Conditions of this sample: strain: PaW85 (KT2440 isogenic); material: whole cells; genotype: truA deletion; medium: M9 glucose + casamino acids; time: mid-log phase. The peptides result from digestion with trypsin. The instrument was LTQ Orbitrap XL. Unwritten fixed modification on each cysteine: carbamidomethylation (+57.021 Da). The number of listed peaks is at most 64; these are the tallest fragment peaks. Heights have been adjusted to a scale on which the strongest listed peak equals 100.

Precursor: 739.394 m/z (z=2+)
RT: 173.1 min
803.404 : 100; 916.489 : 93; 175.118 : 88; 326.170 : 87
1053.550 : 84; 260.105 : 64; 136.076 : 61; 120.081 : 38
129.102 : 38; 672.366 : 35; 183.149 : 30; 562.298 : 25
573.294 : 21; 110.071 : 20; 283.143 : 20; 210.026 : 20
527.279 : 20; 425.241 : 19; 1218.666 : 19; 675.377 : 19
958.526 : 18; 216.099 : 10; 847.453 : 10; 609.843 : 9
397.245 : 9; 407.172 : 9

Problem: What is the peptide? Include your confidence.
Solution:
* PIDVHLMVSPVDR, probability 0.99

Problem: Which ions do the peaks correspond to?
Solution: 175.118 y(1) | 573.294 y(5) | 672.366 y(6) | 803.404 y(7) | 916.489 y(8) | 1053.550 y(9) | 527.279 y(9)++ | 326.170 b(3) | 425.241 b(4) | 562.298 b(5) | 675.377 b(6) | 183.149 a(2) | 397.245 a(4) | 110.071 immonium H

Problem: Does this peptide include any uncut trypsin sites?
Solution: Zero.